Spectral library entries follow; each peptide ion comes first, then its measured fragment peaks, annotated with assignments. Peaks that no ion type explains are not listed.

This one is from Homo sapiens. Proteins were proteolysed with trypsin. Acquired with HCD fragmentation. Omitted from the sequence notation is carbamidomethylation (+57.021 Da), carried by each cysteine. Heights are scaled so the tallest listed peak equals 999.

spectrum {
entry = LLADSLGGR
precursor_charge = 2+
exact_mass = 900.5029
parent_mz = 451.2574
86.097 -- 999 immonium L/I;
199.180 -- 246 a2;
175.118 -- 102 y1;
158.091 -- 63 y1-NH3;
489.275 -- 60 y5;
88.040 -- 45 immonium D;
227.174 -- 45 b2;
112.087 -- 36 immonium R-NH3;
274.102 -- 31 internal ADS;
272.134 -- 27 y3-NH3;
289.160 -- 25 y3;
157.133 -- 20 internal LA-CO;
187.071 -- 15 internal AD;
256.092 -- 14 internal ADS-H2O;
402.245 -- 14 y4;
185.128 -- 13 internal LA
}
Estimated probability: 98%

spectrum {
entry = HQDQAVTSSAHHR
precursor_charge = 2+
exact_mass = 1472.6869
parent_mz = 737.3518
1208.578 -- 999 y11;
266.125 -- 983 b2;
795.386 -- 868 y7;
249.099 -- 571 b2-NH3;
894.454 -- 554 y8;
1093.551 -- 476 y10;
175.119 -- 439 y1;
1336.635 -- 418 y12;
965.491 -- 402 y9;
381.152 -- 383 b3;
694.339 -- 290 y6;
363.142 -- 287 b3-H2O;
312.178 -- 282 y2;
580.248 -- 268 b5;
509.211 -- 211 b4;
248.115 -- 203 b2-H2O;
607.307 -- 170 y5;
1319.611 -- 145 y12-NH3;
449.237 -- 137 y3;
679.313 -- 120 b6;
520.274 -- 112 y4;
443.189 -- 111 internal QDQA;
295.151 -- 109 y2-NH3;
1076.529 -- 105 y10-NH3;
651.321 -- 103 a6;
1191.555 -- 99 y11-NH3;
728.347 -- 95 precursor-H2O++;
660.314 -- 93 y12-NH3++;
244.093 -- 89 internal QD;
372.152 -- 82 internal QDQ;
1318.625 -- 79 y12-H2O
}
Estimated probability: 99%